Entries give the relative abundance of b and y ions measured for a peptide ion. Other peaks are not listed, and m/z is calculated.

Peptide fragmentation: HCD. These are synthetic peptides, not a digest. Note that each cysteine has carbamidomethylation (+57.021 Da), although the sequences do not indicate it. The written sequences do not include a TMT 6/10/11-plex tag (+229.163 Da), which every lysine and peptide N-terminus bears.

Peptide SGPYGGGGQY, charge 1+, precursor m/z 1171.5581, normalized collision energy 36
182.081, 1 <y1>
310.140, 2 <y2>
317.202, 74 <b1>
367.161, 1 <y3>
374.224, 100 <b2>
424.183, 1 <y4>
471.276, 19 <b3>
481.204, 2 <y5>
538.226, 6 <y6>
634.340, 71 <b4>
691.361, 57 <b5>
701.289, 3 <y7>
748.383, 44 <b6>
798.342, 12 <y8>
805.404, 37 <b7>
855.363, 7 <y9>
862.426, 34 <b8>
990.484, 25 <b9>

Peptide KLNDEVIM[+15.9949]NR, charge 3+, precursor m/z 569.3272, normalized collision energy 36
175.119, 27 <y1>
289.162, 9 <y2>
294.218, 15 <b1²⁺>
350.760, 8 <b2²⁺>
407.781, 15 <b3²⁺>
436.197, 1 <y3>
465.295, 89 <b4²⁺>
529.816, 100 <b5²⁺>
579.350, 81 <b6²⁺>
587.428, 4 <b1>
635.892, 28 <b7²⁺>
648.350, 2 <y5>
709.410, 3 <b8²⁺>
766.431, 4 <b9²⁺>
892.419, 1 <y7>
929.582, 3 <b4>
1006.462, 1 <y8>
1058.625, 5 <b5>
1157.693, 4 <b6>

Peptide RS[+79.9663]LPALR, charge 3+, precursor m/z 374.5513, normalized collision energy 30
175.119, 21 <y1>
193.639, 32 <b1²⁺>
228.650, 36 <y4²⁺>
277.138, 73 <b2²⁺>
285.192, 19 <y5²⁺>
288.203, 5 <y2>
333.681, 5 <b3²⁺>
359.240, 12 <y3>
382.207, 1 <b4²⁺>
386.271, 4 <b1>
417.725, 11 <b5²⁺>
456.293, 100 <y4>
474.267, 3 <b6²⁺>
569.377, 26 <y5>